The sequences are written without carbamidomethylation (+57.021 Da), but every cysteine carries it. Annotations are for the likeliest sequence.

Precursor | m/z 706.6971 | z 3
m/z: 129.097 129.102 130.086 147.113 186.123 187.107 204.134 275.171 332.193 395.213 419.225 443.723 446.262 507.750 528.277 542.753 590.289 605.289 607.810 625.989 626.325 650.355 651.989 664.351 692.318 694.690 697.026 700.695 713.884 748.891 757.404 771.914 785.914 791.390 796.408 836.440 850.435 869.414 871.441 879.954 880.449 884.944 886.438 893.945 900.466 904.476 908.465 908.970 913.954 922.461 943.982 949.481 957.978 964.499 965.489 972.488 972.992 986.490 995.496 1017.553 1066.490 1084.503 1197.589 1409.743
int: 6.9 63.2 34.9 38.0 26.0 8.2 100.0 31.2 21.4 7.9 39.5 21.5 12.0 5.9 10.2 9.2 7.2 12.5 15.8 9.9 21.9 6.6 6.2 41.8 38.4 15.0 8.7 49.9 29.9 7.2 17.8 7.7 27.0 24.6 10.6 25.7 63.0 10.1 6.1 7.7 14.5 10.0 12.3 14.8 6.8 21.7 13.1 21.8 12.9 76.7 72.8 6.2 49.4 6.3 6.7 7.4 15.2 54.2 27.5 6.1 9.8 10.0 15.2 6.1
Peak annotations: 129.102 y_1-H2O, 130.086 y_1-NH3, 147.113 y_1, 186.123 y_2-H2O, 187.107 y_2-NH3, 204.134 y_2, 275.171 y_3, 332.193 y_4, 419.225 y_5, 443.723 b_7(2+), 507.750 b_8(2+), 528.277 b_4, 542.753 b_9-NH3(2+), 605.289 y_7, 607.810 b_10(2+), 625.989 y_18(3+), 626.325 y_18(3+) M+1, 664.351 b_11(2+), 692.318 y_8, 700.695 parent-H2O(3+), 713.884 b_12(2+), 748.891 b_13-NH3(2+), 757.404 b_13(2+), 785.914 b_14(2+), 791.390 y_9, 850.435 b_15(2+), 869.414 b_7-NH3, 884.944 b_16-H2O(2+), 886.438 b_7, 893.945 b_16(2+), 904.476 y_10, 913.954 b_17-NH3(2+), 922.461 b_17(2+), 957.978 b_18(2+), 986.490 b_19(2+), 1017.553 y_11, 1084.503 b_9-NH3, 1197.589 b_10-NH3, 1409.743 b_12-NH3
Ranked matches:
- LERESRDQSIIVSGESGAGK, 99%
PTMs: none | Formula: C86H148N28O34 | Precursor error: -0.9 ppm | Protein match: Unconventional myosin-Va isoform X1 (LOC113499869, A0A7E5W6V9) | Protein positions: 148-167 | Order not fixed by the main ion series: L1-E2, R3-E4, S5-D7

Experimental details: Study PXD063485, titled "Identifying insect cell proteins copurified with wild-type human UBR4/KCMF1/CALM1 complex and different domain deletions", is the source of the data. The analysed material came from Trichoplusia ni. Sample conditions: strain: High Five cells; material: purified recombinant human UBR4/KCMF1/CALM1 complex with copurified insect proteins; extract: HisTrap affinity and size-exclusion purification. Cleavage enzyme: trypsin. The instrument in this experiment was Orbitrap Exploris 480; ions were fragmented by HCD.